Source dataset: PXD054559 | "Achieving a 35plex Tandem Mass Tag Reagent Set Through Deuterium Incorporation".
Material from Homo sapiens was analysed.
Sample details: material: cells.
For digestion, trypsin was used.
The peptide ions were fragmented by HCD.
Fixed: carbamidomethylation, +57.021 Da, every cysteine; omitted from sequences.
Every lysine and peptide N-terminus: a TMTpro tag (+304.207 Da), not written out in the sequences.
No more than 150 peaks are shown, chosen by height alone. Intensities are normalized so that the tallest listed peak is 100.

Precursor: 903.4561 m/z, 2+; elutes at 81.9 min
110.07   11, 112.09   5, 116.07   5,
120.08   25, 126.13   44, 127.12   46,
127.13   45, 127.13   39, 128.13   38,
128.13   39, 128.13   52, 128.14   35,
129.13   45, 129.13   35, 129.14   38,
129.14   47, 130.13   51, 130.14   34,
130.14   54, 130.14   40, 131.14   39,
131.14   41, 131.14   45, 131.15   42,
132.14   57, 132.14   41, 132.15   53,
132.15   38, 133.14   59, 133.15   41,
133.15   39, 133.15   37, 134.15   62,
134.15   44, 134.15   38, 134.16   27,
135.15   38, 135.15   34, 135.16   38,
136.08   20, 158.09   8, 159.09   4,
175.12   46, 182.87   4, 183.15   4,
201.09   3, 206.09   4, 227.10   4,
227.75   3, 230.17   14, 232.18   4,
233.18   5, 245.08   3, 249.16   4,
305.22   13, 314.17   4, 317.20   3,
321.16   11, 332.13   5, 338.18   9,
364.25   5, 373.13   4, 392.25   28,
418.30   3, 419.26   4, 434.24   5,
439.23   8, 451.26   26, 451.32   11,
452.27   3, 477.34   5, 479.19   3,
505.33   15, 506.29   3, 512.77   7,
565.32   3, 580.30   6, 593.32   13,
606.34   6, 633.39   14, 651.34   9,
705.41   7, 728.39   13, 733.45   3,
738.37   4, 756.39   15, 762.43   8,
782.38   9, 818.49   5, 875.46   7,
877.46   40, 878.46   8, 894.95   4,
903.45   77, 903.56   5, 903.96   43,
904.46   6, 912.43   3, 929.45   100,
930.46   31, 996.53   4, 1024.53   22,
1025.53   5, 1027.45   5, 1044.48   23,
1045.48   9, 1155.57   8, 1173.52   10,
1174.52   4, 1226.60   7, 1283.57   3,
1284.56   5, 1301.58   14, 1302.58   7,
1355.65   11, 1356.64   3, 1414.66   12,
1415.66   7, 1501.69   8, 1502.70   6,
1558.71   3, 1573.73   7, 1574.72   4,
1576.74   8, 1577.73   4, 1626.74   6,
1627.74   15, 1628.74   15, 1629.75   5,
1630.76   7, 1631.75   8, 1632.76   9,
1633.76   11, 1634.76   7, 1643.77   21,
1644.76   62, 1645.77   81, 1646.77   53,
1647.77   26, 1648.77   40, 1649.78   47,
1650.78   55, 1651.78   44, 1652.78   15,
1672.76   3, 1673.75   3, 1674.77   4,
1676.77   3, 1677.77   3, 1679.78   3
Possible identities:
1. SIQEDFMAELYR [99%]
Molecular formula: C74[13C]7H125N17[15N]2O25S
Matched intensity: 74%
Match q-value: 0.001
Neutral mass: 1804.898 Da
Residues whose order the peaks leave open: none
Marked peaks: y7 at 929.45; parent²⁺ at 903.45; reporter ion at 134.15; reporter ion at 133.14; reporter ion at 132.14; reporter ion at 130.14; reporter ion at 132.15; reporter ion at 128.13; reporter ion at 130.13; reporter ion at 129.14; y1 at 175.12; reporter ion at 127.12; reporter ion at 129.13; reporter ion at 127.13; reporter ion at 131.14; reporter ion at 134.15; reporter ion at 126.13; parent²⁺+i at 903.96; reporter ion at 131.15; reporter ion at 132.14; reporter ion at 131.14; reporter ion at 133.15; reporter ion at 130.14; b5 at 877.46; reporter ion at 131.14; reporter ion at 133.15; reporter ion at 128.13; reporter ion at 127.13; reporter ion at 128.13; reporter ion at 134.15; reporter ion at 129.14; reporter ion at 135.15; reporter ion at 135.16; reporter ion at 132.15; reporter ion at 133.15; reporter ion at 128.14; reporter ion at 129.13; reporter ion at 130.14; reporter ion at 135.15; y7+i at 930.46; b1 at 392.25; reporter ion at 134.16; y3 at 451.26; immonium F at 120.08; y8 at 1044.48; b6 at 1024.53; immonium Y at 136.08; b2 at 505.33; b3 at 633.39; y10 at 1301.58; tag ion at 305.22; y11 at 1414.66; y2-NH3 at 321.16; b9 at 1355.65; y9 at 1173.52; y2 at 338.18; y8+i at 1045.48; y6 at 782.38; y5 at 651.34; b7 at 1155.57; b5+i at 878.46; y1-NH3 at 158.09; b4 at 762.43; y11+i at 1415.66; b8 at 1226.60; y10+i at 1302.58; y4 at 580.30; parent²⁺+2i at 904.46; immonium R-NH3 at 112.09; a1 at 364.25; b6+i at 1025.53; a2 at 477.34; y10-NH3 at 1284.56; y8-NH3 at 1027.45; y3-NH3 at 434.24; int(MAE) at 332.13; parent-NH3²⁺ at 894.95; int(AEL) at 314.17; y9+i at 1174.52; int(QED) at 373.13; a6 at 996.53; int(AE) at 201.09; y3+i at 452.27; b9+i at 1356.64; int(ED) at 245.08; int(FMAE) at 479.19; y10-H2O at 1283.57; y7-NH3 at 912.43